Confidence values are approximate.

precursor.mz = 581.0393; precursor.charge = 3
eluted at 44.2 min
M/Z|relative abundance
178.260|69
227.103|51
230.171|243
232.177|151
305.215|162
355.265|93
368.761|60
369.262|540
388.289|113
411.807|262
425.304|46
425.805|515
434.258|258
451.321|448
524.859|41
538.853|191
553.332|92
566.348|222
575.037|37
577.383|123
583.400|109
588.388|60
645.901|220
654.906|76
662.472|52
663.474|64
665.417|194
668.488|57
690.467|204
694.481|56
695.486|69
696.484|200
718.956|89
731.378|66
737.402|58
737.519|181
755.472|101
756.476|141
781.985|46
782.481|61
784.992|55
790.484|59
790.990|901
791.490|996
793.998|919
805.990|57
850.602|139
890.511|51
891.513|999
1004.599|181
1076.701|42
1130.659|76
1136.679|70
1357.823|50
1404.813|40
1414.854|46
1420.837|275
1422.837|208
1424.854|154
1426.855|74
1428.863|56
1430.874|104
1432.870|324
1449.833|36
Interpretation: (tmtpro)-K(tmtpro)IPEVDK(tmtpro)
How sure: confident
Modified residues: a TMTpro tag on the N-terminus, a TMTpro tag on K1 and a TMTpro tag on K7 | Molecular formula: C61[13C]21H140N12[15N]6O21 | Theoretical neutral mass: 1740.0967 Da | Error: -0.4 ppm | Intensity explained: 35% | Cleavages seen: 5 of 6 | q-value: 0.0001 | Protein's organism: Mus musculus | Neutral mass: 1740.096 Da | Order not fixed by the main ion series: P3-E4
Fragment assignments:
- y1, 451.321
- y2, 566.348
- y3, 665.417
- y5, 891.513
- y6, 1004.599
- b1, 737.519
- b1^2, 369.262
- b2, 850.602
- b2^2, 425.805
- b4, 1076.701
- b4^2, 538.853
- b5^2, 588.388
- b6^2, 645.901
- precursor-H2O^3, 575.037
- whole tag, 305.215

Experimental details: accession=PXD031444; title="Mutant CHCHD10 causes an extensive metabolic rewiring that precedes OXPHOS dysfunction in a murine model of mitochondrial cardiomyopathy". Origin (species): Mus musculus. Sample details: material: heart. Proteins were digested with trypsin. Instrument: Orbitrap Fusion Lumos (fragmentation by HCD).